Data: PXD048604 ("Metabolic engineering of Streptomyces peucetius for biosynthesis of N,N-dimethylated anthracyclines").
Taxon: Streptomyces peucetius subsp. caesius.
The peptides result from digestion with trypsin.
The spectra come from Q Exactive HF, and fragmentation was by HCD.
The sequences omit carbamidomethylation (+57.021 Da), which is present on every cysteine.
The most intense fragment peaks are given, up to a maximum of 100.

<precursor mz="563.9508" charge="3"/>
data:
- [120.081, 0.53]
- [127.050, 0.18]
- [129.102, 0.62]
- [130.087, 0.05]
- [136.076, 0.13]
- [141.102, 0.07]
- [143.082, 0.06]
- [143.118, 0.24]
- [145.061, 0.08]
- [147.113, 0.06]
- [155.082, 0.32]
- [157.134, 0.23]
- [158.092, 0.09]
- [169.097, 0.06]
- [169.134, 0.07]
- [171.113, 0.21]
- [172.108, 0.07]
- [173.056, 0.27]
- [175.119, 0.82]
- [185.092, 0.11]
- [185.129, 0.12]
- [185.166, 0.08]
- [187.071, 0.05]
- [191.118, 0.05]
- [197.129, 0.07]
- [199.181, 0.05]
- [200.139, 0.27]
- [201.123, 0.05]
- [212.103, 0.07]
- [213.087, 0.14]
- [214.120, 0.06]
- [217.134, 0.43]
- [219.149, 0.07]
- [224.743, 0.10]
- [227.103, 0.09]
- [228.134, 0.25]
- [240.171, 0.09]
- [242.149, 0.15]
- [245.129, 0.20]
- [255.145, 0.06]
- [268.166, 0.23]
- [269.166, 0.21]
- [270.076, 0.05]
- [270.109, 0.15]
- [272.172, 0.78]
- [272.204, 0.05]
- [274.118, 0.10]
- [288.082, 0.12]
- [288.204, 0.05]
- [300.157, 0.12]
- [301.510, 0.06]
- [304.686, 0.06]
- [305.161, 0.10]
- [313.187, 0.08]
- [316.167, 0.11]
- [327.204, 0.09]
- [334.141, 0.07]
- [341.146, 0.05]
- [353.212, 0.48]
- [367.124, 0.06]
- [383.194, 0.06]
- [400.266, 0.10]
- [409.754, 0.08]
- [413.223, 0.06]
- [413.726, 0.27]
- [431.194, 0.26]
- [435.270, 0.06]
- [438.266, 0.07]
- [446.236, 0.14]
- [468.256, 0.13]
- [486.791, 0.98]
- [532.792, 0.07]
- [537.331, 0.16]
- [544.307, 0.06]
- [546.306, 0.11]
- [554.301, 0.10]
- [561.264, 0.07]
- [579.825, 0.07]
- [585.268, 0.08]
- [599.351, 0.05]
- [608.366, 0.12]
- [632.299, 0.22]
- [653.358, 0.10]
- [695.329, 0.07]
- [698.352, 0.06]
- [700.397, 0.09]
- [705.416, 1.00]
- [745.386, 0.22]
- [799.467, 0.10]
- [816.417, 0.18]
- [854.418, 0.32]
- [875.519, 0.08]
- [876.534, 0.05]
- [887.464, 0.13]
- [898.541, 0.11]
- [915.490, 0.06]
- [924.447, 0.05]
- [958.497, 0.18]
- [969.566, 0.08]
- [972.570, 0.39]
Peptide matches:
1. GDDPFADPGLPAHKPR, probability 99%
Modified residues: none
Formula: C75H112N22O23
Calculated mass: 1688.8271 Da
Intensity explained: 60%
Peak annotations:
- imm. F, 120.081
- int. PA-CO, 141.102
- int. GL-CO, 143.118
- a2, 145.061
- int. PG, 155.082
- y1-NH3, 158.092
- int. PA, 169.097
- int. GL, 171.113
- b2, 173.056
- y1, 175.119
- int. DP-CO, 185.092
- int. AD, 187.071
- int. DP, 213.087
- int. PF-CO, 217.134
- int. PF, 245.129
- y2-NH3, 255.145
- int. PGL, 268.166
- y4(2+), 269.166
- b3-H2O, 270.076
- int. DPG, 270.109
- y2, 272.172
- b3, 288.082
- y5(2+), 304.686
- int. PFA, 316.167
- int. FAD, 334.141
- int. ADPG, 341.146
- y6(2+), 353.212
- b4-H2O, 367.124
- int. DPGL, 383.194
- y3, 400.266
- y7(2+), 409.754
- int. DPFA, 431.194
- y8(2+), 438.266
- y13(3+), 468.256
- y9(2+), 486.791
- y4, 537.331
- y10(2+), 544.307
- y11(2+), 579.825
- int. PFADPG, 585.268
- y5, 608.366
- y12(2+), 653.358
- y6, 705.416
- y8, 875.519
- y9, 972.570